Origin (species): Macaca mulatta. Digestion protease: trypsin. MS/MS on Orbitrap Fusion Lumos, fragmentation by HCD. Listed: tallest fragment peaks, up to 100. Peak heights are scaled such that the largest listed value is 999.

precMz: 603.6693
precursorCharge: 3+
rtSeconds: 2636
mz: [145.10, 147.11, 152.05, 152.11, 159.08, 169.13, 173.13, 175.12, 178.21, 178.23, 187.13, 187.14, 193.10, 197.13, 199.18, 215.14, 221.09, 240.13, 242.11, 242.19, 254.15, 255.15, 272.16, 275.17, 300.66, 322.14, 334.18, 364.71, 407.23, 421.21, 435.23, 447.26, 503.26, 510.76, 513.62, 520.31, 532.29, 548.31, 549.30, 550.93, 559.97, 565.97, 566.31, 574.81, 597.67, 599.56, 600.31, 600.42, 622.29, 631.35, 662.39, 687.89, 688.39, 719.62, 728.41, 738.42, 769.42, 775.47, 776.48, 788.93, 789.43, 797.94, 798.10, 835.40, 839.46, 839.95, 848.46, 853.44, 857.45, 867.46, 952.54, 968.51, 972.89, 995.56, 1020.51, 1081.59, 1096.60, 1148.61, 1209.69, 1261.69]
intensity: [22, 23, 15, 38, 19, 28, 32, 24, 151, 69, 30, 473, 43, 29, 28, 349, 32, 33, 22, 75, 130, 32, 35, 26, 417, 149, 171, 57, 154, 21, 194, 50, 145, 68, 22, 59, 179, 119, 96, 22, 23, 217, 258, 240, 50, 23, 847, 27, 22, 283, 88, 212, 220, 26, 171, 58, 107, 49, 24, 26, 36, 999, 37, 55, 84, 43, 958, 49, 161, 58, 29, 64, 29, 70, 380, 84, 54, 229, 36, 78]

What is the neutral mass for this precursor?
Using (m/z − 1.00728) × 3, the mass is 1807.986 Da.

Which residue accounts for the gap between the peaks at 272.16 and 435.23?
For a gap of 163.07, the match is tyrosine (Y), with residue mass 163.06.

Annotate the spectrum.
y1 at 175.12, y5 at 503.26, y6 at 600.31, y6^2 at 300.66, y7 at 728.41, y7^2 at 364.71, y8 at 857.45, y9 at 1020.51, y9^2 at 510.76, y10 at 1148.61, y10^2 at 574.81, y11 at 1261.69, y11^2 at 631.35, y12^2 at 687.89, y14^2 at 797.94, y15^2 at 848.46, y15^3 at 565.97, b2 at 215.14, b3 at 272.16, b4 at 435.23, b5 at 548.31, b9 at 1081.59, b10 at 1209.69, b14^2 at 769.42, y2-NH3 at 255.15, y14-H2O^2 at 788.93, y15-H2O^2 at 839.46, y15-NH3^2 at 839.95, b2-H2O at 197.13, b3-H2O at 254.15, b9-H2O^2 at 532.29, a2 at 187.14, a4 at 407.23, a5 at 520.31, precursor-H2O^3 at 597.67, int TG at 159.08, int GY-CO at 193.10, int GY at 221.09, int PGS at 242.11, int IK at 242.19, int TGY at 322.14, int GYI at 334.18, int KYE at 421.21, int GYII at 447.26, int KYEK at 549.30, y15^3 iso1 at 566.31, y12^2 iso1 at 688.39, y14-H2O^2 iso1 at 789.43

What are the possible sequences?
ITGYIIKYEKPGSSPR (confident)